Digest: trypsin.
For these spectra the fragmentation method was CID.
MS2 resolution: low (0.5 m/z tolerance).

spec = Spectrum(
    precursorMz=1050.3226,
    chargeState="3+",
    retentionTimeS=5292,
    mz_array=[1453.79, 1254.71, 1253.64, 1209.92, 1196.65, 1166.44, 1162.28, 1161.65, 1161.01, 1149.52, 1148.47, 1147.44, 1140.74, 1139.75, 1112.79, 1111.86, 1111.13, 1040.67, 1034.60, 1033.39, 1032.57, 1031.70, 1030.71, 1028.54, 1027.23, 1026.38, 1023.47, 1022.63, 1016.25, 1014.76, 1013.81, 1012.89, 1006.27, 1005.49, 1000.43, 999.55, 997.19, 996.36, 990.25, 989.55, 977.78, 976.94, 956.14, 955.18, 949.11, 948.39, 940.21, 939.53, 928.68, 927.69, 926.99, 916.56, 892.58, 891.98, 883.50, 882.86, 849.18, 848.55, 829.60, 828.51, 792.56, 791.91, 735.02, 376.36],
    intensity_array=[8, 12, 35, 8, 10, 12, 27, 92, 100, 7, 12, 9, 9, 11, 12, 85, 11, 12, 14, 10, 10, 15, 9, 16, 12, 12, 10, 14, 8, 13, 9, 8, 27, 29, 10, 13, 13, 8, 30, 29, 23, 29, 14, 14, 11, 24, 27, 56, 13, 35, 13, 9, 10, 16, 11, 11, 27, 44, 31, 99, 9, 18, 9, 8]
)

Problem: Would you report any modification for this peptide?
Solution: Yes, the peptide has a TMT 6/10/11-plex tag on the N-terminus, a TMT 6/10/11-plex tag on K2 and a TMT 6/10/11-plex tag on K23.

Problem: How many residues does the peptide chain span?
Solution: The peptide has 23 residues.

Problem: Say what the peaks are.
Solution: {"376.36": "y1+", "735.02": "b9++", "791.91": "b10++", "828.51": "y5+", "829.60": "y5+ isotope", "848.55": "b11++", "891.98": "b12++", "927.69": "y6+", "928.68": "y6+ isotope", "939.53": "b13-H2O++", "955.18": "y16++", "976.94": "b14++", "999.55": "b5+", "1000.43": "b5+ isotope", "1005.49": "b15++", "1022.63": "y7-H2O+", "1023.47": "y7-H2O+ isotope", "1040.67": "y7+", "1111.86": "b17++", "1139.75": "y8+", "1140.74": "y8+ isotope", "1161.01": "b18++", "1196.65": "y9+", "1209.92": "b19++", "1253.64": "y10+", "1254.71": "y10+ isotope", "1453.79": "y12+"}

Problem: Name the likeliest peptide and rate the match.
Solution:
#1 (+229.16)-IK(+229.16)PTTLQVENISIGGVLVPLELK(+229.16), probability 0.99

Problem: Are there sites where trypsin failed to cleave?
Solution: No, none.

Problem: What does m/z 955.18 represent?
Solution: The peak at m/z 955.18 is y16++: the last 16 residues (VENISIGGVLVPLELK), charge 2+.

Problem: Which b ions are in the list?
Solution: b5, b9, b10, b11, b12, b14, b15, b17, b18 and b19.